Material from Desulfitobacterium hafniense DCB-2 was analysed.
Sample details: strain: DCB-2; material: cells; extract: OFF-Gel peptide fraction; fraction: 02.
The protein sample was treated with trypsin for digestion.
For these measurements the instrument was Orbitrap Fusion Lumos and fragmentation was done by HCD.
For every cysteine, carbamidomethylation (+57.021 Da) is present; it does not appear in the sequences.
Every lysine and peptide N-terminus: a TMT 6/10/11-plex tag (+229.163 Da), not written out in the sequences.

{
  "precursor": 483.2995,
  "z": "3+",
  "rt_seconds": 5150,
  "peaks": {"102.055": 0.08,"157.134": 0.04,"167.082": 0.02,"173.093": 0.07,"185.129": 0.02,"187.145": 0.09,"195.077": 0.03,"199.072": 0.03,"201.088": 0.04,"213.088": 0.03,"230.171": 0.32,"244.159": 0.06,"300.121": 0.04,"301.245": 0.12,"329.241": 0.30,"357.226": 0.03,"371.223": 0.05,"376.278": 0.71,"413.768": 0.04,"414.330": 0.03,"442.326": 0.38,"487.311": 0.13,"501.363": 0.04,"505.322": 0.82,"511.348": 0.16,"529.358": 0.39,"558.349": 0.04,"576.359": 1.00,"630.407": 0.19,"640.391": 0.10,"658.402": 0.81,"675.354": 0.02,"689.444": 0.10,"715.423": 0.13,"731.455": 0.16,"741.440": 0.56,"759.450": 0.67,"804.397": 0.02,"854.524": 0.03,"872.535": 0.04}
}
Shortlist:
  VLSETLAEK - very high
PTMs: only the fixed ones; Precursor error: +4.6 ppm; Matched intensity: 93%; Bonds covered: 8 of 8; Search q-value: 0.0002; From protein: Serine hydroxymethyltransferase (glyA, B8FZ69); Organism: Desulfitobacterium hafniense; Precursor neutral mass: 1446.877 Da; Order not fixed by the main ion series: none
Interpreted peaks: 102.055 = imm. E, 157.134 = internal-LA-CO, 173.093 = internal-AE-CO, 185.129 = internal-LA, 201.088 = internal-AE, 230.171 = tag ion, 244.159 = y2-H2O++, 301.245 = a1, 329.241 = b1, 376.278 = y1, 414.330 = a2, 442.326 = b2, 487.311 = y2-H2O, 501.363 = a3, 505.322 = y2, 511.348 = b3-H2O, 529.358 = b3, 558.349 = y3-H2O, 576.359 = y3, 630.407 = a4, 640.391 = b4-H2O, 658.402 = b4, 689.444 = y4, 731.455 = a5, 741.440 = b5-H2O, 759.450 = b5, 854.524 = b6-H2O, 872.535 = b6